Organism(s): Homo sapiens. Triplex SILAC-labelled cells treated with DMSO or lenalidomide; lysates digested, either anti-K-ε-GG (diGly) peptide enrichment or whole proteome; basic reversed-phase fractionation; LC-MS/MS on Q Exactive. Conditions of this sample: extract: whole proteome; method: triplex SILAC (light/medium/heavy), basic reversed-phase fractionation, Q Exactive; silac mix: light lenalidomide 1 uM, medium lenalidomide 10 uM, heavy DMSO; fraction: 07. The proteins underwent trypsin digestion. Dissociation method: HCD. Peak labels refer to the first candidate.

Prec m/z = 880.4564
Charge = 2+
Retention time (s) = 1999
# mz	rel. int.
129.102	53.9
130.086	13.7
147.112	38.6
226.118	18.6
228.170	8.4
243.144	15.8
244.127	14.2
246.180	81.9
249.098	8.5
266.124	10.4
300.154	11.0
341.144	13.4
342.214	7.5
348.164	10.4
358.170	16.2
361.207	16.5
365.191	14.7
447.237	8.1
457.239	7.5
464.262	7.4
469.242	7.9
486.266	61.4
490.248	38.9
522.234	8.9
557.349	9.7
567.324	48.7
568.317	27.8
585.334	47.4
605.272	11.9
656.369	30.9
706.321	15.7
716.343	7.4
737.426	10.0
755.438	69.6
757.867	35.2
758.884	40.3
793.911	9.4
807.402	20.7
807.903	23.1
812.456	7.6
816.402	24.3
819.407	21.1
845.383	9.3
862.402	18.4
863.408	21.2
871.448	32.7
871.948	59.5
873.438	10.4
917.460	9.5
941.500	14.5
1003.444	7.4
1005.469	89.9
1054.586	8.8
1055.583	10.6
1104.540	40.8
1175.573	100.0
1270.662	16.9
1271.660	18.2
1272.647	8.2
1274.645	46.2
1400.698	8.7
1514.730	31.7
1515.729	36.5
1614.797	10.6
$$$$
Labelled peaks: 147.112 = y1; 246.180 = y2; 361.207 = y3; 490.248 = y4; 605.272 = y5; 706.321 = y6; 819.407 = y7; 1005.469 = y9; 1104.540 = y10; 1175.573 = y11; 1274.645 = y12; 816.402 = y15++; 244.127 = b2; 358.170 = b3; 486.266 = b4; 585.334 = b5; 656.369 = b6; 755.438 = b7; 812.456 = b8; 941.500 = b9; 1054.586 = b10; 1270.662 = b12; 1514.730 = b14; 757.867 = b14++; 807.402 = b15++; 129.102 = y1-H2O; 130.086 = y1-NH3; 228.170 = y2-H2O; 226.118 = b2-H2O; 341.144 = b3-NH3; 469.242 = b4-NH3; 567.324 = b5-H2O; 737.426 = b7-H2O; 871.448 = prec-H2O++; 871.948 = prec-NH3++; 243.144 = internal-NK; 300.154 = internal-GEL; 342.214 = internal-NKV; 457.239 = internal-DNKV; 807.903 = b15++ 13C; 1055.583 = b10 13C; 1271.660 = b12 13C; 1515.729 = b14 13C
First choice: KDNKVAVGELTDEDVK (0.99)
Theoretical neutral mass: 1758.9000 Da; Explained intensity: 83%; Residues whose order the peaks leave open: none